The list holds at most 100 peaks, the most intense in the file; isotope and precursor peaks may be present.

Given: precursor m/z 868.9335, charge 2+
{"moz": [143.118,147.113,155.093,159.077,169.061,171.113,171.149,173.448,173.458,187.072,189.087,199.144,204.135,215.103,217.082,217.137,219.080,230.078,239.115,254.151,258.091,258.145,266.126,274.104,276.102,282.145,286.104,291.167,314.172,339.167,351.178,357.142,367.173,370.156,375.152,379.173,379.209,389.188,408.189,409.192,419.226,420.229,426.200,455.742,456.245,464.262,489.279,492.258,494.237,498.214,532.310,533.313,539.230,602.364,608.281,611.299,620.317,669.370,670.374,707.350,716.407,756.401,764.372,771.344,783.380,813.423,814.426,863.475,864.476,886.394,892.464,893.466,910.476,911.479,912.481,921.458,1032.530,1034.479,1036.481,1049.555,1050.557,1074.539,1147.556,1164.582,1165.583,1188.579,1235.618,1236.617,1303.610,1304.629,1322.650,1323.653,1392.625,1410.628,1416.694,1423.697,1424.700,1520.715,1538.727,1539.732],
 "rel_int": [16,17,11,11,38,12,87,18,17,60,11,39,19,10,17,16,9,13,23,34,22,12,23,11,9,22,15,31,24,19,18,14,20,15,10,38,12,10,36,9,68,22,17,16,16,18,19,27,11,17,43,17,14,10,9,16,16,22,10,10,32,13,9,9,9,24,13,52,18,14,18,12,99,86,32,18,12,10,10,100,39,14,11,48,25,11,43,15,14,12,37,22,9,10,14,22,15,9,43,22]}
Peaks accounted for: 147.11 (y1); 171.15 (a2); 199.14 (b2); 258.15 (y2-H2O); 274.10 (internal SAD); 314.17 (b3); 375.15 (internal DTSA); 489.28 (y4); 602.36 (y5); 716.41 (y6); 863.48 (y7); 864.48 (y7 M+1); 1032.53 (y8-NH3); 1049.56 (y8); 1050.56 (y8 M+1); 1147.56 (y9-NH3); 1164.58 (y9); 1165.58 (y9 M+1); 1235.62 (y10); 1236.62 (y10 M+1); 1322.65 (y11); 1323.65 (y11 M+1); 1423.70 (y12); 1424.70 (y12 M+1); 1520.72 (y13-H2O); 1538.73 (y13); 1539.73 (y13 M+1)
Peptide: VVDTSADWFNIRGEK [0.99]
Calculated monoisotopic mass: 1735.8529 Da
Mass error: -0.3 ppm
Backbone bonds with an ion: 11 of 14
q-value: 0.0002
Source protein: Autotransporter domain-containing protein (HMPREF0397_1668, D5REN3)
Organism: Fusobacterium nucleatum
Measured neutral mass: 1735.852 Da
Residues whose order the peaks leave open: R12-E14
Apparently also in the isolation window: EGIGSMIMTHQIDNYPGSHIGASGK (3+, m/z 867.42): 187.07 (b2); 204.14 (y2); 291.17 (y3); 419.23 (y5); 532.31 (y6); 669.37 (y7); 756.40 (y8); 813.42 (y9); 910.48 (y10)

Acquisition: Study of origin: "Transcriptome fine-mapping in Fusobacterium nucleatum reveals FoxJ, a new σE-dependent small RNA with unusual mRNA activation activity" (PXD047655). The sample analysed here came from Fusobacterium nucleatum subsp. nucleatum ATCC 23726. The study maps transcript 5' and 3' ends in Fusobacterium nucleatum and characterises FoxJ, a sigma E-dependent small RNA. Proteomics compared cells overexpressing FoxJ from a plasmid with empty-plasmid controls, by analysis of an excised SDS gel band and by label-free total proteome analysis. Sample conditions: strain: ATCC 23726; material: cells; genome: NZ_CP028109.1. The protein sample was treated with trypsin for digestion. Instrument: Orbitrap Fusion (fragmentation by HCD).